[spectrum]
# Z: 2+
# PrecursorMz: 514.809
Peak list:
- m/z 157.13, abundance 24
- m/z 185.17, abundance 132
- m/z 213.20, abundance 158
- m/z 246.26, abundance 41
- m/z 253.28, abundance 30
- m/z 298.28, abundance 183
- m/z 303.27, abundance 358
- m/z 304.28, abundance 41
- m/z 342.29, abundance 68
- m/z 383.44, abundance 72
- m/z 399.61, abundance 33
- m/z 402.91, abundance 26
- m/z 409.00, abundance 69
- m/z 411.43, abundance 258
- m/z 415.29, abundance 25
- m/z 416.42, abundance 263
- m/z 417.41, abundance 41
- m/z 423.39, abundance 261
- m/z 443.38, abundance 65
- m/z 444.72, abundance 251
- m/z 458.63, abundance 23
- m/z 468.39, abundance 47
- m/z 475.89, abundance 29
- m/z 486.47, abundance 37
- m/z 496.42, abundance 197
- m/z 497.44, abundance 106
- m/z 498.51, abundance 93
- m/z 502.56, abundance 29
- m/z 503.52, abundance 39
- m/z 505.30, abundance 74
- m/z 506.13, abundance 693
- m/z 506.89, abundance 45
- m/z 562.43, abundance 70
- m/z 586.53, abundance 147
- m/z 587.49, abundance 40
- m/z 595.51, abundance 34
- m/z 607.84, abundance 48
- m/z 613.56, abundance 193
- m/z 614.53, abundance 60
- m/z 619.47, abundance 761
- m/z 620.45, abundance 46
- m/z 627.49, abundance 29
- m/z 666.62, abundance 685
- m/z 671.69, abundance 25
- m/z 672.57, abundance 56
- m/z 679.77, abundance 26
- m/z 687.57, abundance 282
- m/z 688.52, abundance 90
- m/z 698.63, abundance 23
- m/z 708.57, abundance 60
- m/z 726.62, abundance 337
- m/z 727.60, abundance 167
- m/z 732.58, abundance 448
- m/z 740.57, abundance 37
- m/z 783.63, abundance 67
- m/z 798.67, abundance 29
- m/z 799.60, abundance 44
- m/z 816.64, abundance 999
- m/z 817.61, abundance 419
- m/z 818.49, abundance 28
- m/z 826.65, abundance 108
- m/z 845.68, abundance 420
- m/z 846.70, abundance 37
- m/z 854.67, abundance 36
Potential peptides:
* LVETAVLGAR (good)
* VLVVSEVGAR (speculative)
Another sequence also explains some of the peaks.
Backbone bonds with an ion: 7 of 9
Peak annotations (top candidate): 185.17 -> a2; 213.20 -> b2; 246.26 -> y2; 303.27 -> y3; 342.29 -> b3; 416.42 -> y4; 417.41 -> y4 isotope; 443.38 -> b4; 486.47 -> a5; 496.42 -> b5-H2O; 506.13 -> precursor-H2O++; 586.53 -> y6; 587.49 -> y6 isotope; 595.51 -> b6-H2O; 613.56 -> b6; 614.53 -> b6 isotope; 687.57 -> y7; 688.52 -> y7 isotope; 698.63 -> a7; 708.57 -> b7-H2O; 726.62 -> b7; 727.60 -> b7 isotope; 783.63 -> b8; 798.67 -> y8-H2O; 799.60 -> y8-NH3; 816.64 -> y8; 817.61 -> y8 isotope; 826.65 -> a9; 854.67 -> b9

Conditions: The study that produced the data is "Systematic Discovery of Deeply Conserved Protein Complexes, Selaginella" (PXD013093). Organism(s): Selaginella moellendorffii. Experimental condition: run type: fraction series; material: green tissue; extract: native protein extract, size exclusion chromatography; fraction: SEC fraction 20. The enzyme used for digestion was trypsin. The spectra were recorded on Orbitrap Fusion Lumos. Low-resolution MS/MS; allow 0.5 m/z on fragment masses.